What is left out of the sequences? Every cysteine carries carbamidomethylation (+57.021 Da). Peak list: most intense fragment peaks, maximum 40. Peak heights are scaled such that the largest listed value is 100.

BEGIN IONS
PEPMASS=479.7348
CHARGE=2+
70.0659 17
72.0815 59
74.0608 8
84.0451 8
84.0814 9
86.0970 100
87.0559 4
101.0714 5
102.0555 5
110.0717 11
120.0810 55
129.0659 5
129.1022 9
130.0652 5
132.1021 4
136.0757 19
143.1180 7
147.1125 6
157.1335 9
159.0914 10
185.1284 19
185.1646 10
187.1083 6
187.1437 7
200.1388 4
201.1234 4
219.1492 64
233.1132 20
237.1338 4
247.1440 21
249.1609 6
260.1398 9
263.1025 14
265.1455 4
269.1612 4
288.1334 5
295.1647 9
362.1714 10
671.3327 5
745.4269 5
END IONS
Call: unidentified

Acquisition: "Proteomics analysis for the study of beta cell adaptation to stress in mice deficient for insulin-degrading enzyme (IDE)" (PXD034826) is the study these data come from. Sampled organism(s): Mus musculus. The digest was prepared with trypsin. The mass spectrometer used for acquisition was timsTOF. Processing: isotope clusters collapsed and converted to charge 1; other peaks left as measured.